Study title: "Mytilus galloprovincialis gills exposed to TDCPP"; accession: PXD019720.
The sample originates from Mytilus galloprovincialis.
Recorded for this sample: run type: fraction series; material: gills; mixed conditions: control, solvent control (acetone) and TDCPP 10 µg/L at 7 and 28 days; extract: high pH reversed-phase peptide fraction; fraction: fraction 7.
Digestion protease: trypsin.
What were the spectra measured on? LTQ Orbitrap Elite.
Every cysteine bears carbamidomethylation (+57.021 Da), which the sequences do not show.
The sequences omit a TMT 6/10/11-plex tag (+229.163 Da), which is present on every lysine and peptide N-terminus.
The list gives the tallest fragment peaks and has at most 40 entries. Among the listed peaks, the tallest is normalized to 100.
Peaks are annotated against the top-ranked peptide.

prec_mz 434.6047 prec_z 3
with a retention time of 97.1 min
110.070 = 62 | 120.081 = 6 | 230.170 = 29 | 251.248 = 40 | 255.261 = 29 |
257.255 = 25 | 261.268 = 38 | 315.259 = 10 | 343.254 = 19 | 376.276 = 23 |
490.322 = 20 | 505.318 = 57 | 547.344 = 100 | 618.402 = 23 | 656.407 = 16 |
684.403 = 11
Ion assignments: y(1) +K (376.276); y(2) +E (505.318); y(3) +I (618.402); b(1) +L (343.254); b(2) +F (490.322); b(3) +G (547.344); b(4) +H (684.403); a(1) (315.259); a(4) (656.407); Imm-H (110.070); Imm-F (120.081); cleaved tag (230.170)
Proposed sequence: LFGHIEK, 0.99
Modified residues: only the fixed ones; Molecular formula: C56[13C]8H102N12[15N]2O14; Intensity explained: 74%; Cleavages seen: 6 of 6; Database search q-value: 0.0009; Order not fixed by the main ion series: none